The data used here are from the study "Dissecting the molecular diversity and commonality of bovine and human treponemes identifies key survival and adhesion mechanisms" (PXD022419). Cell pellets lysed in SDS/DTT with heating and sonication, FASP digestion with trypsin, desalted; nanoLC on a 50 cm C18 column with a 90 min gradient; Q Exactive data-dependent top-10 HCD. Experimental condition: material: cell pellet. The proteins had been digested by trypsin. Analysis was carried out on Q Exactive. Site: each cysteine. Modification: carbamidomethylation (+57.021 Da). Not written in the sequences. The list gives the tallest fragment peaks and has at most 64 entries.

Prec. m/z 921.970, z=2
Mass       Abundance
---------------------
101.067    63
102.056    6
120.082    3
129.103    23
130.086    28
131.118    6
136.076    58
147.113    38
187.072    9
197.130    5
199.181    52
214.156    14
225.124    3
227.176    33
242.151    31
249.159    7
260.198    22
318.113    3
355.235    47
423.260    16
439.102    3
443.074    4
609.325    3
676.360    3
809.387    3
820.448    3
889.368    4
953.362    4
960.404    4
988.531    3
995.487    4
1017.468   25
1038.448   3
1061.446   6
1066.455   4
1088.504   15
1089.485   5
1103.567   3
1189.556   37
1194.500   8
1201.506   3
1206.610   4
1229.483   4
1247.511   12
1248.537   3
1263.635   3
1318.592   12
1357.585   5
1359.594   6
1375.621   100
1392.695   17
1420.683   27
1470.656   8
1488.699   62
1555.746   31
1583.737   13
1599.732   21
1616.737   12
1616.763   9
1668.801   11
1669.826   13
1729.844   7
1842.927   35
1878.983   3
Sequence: ILQLGETAPASMGEYLK with a sodium ion in place of a proton (+21.982 Da); the site is not settled [90%]
Measured neutral mass: 1841.925 Da
Matched peaks: 102.056 -> Imm-E; 129.103 -> y1-H2O; 130.086 -> y1-NH3; 136.076 -> Imm-Y; 147.113 -> y1; 187.072 -> internal-GE; 199.181 -> a2; 214.156 -> internal-LQ-CO; 227.176 -> b2; 242.151 -> internal-LQ; 260.198 -> y2; 318.113 -> internal-MGE; 355.235 -> b3; 423.260 -> y3; 609.325 -> y5; 676.360 -> b6; 809.387 -> y7-H2O; 995.487 -> y9; 1103.567 -> b11; 1318.592 -> y12; 1375.621 -> y13; 1420.683 -> b14; 1488.699 -> y14; 1555.746 -> a15; 1583.737 -> b15; 1599.732 -> y15-NH3; 1616.763 -> y15; 1729.844 -> y16; 1842.927 -> parent